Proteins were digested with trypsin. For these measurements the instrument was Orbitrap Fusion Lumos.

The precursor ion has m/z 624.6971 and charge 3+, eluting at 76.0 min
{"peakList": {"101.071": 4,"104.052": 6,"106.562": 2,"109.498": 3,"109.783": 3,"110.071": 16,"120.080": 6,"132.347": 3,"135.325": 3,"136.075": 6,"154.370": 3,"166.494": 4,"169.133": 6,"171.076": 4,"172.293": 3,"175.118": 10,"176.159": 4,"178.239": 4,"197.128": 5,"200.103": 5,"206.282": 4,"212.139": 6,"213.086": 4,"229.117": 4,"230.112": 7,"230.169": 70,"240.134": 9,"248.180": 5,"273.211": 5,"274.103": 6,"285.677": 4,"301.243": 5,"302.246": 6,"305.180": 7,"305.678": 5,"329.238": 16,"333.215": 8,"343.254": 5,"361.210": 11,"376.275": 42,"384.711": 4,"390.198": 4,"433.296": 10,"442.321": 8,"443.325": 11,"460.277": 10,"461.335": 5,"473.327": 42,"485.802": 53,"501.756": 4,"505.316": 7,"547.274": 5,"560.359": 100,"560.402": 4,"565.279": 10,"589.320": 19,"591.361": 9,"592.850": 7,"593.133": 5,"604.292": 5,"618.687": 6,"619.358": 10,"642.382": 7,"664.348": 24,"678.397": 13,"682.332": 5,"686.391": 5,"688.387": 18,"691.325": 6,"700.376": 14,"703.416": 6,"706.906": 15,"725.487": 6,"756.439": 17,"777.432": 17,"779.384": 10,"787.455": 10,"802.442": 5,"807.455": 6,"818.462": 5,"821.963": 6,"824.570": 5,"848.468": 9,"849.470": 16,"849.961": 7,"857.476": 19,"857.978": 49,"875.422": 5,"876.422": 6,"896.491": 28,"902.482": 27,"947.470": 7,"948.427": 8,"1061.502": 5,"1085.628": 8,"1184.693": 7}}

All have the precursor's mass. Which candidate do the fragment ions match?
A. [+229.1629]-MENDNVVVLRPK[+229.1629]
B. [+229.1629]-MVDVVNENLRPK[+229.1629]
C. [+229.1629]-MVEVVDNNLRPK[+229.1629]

Pick C, [+229.1629]-MVEVVDNNLRPK[+229.1629].

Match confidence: confident, 99%
Identified fragments:
| m/z | ion |
|---|---|
| 230.17 | cleaved tag |
| 485.80 | y6²⁺ |
| 376.28 | y1 |
| 473.33 | y2 |
| 902.48 | b6 |
| 589.32 | b3 |
| 688.39 | b4 |
| 756.44 | y11²⁺ |
| 706.91 | y10²⁺ |
| 700.38 | b10²⁺ |
| 361.21 | b1 |
| 460.28 | b2 |
| 787.46 | b5 |
| 333.22 | a1 |
| 1085.63 | y7 |
| 642.38 | y9²⁺ |
| 592.85 | y8²⁺ |
| 1184.69 | y8 |
| 104.05 | imm. M |
| 618.69 | p-H2O³⁺ |
| 725.49 | y4-NH3 |